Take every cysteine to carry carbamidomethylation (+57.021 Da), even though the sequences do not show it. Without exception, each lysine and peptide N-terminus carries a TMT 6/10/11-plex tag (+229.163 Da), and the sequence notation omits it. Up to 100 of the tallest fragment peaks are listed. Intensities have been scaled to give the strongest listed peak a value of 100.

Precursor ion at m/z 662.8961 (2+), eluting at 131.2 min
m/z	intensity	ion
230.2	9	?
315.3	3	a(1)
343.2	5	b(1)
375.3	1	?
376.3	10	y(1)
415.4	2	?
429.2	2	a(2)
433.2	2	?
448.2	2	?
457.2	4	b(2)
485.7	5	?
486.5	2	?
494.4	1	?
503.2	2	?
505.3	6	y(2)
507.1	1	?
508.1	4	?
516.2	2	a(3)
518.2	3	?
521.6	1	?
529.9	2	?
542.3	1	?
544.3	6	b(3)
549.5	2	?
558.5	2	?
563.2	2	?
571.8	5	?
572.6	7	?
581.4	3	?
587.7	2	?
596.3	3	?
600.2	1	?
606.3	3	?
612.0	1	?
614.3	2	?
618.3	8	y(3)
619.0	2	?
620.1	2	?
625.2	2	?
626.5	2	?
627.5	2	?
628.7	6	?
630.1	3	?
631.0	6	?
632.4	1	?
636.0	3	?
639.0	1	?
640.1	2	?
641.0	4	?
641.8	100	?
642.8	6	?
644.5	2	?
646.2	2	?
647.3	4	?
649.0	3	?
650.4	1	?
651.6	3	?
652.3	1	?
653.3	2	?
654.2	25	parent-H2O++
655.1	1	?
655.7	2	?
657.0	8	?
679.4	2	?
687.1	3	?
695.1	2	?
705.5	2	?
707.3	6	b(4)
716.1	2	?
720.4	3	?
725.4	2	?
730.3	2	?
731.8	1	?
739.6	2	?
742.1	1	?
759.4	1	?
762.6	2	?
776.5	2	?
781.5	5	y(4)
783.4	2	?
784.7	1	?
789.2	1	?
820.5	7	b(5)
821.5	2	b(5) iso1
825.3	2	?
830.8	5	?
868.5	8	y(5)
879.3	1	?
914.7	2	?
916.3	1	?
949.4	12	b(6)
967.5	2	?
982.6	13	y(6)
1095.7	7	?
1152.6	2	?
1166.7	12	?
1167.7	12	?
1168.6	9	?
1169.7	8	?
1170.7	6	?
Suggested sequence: LNSYLEK
Confidence in the match: firm, 99%
Chemical formula: C55[13C]8H103N11[15N]2O17; Mass error: -2.1 ppm; Matched intensity: 26%; Cleavages seen: 6 of 6; Neutral mass: 1323.778 Da; Cleavage: one end was not made by the enzyme

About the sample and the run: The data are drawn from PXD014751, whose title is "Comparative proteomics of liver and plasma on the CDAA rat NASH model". Source organism: Rattus norvegicus. Rats were fed a choline-deficient L-amino acid-defined (CDAA) diet with cholesterol to induce NASH or a choline-supplemented (CSAA) control diet, and liver and plasma were profiled by TMT proteomics at 12 weeks to find fibrosis-predictive plasma biomarkers. Healthy and diseased animals were distributed equally across TMT plexes, and the results were integrated with liver RNA-Seq and histology. Enzyme used for proteolysis: trypsin. Fragmentation: CID; instrument: Orbitrap Fusion Lumos. MS2 resolution: low (0.5 m/z tolerance).